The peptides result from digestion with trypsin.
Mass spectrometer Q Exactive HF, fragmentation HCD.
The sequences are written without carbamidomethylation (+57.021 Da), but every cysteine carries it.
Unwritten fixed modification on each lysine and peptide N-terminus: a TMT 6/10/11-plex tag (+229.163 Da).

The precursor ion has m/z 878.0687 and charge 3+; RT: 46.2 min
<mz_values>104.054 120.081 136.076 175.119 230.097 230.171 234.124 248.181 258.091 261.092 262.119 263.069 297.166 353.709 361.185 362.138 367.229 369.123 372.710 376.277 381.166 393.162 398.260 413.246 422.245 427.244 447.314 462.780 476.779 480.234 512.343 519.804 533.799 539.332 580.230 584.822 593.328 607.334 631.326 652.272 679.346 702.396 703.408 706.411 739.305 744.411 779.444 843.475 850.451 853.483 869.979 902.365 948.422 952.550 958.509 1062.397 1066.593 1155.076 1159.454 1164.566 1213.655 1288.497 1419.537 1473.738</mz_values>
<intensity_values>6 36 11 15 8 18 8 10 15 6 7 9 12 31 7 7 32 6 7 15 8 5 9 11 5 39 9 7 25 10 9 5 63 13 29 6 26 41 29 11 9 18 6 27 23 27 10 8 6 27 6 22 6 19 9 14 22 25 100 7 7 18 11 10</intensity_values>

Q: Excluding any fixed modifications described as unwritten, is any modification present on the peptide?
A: Modifications to report: none.

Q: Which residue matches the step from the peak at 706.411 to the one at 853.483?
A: A gap of 147.072 fits phenylalanine (F), residue mass 147.068.

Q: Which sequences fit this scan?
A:
1) HPEIFVNFMEPCYSSCTER, 99%

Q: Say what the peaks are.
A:
104.054  immonium M
120.081  immonium F
136.076  immonium Y
175.119  y1
230.097  internal PC-CO
230.171  cleaved tag
234.124  internal NF-CO
258.091  internal PC
261.092  internal ME
262.119  internal NF
297.166  b3++
353.709  b4++
361.185  internal FVN
367.229  b1
393.162  internal NFM
427.244  b5++
476.779  b6++
533.799  b7++
580.230  y9++
593.328  b3
607.334  b8++
652.272  y5
706.411  b4
739.305  y6
853.483  b5
902.365  y7
952.550  b6
1062.397  y8
1066.593  b7
1159.454  y9
1213.655  b8
1288.497  y10
1419.537  y11
1473.738  b10

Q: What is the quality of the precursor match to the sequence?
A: m/z calculated: 878.0659. Resulting error: +3.2 ppm.

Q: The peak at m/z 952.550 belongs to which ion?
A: The ion at m/z 952.550 is b6, corresponding to the first 6 residues (HPEIFV), charge 1+.

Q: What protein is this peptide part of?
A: Nucleoporin 214 (Nup214, D4ACK1), residues 283 to 301.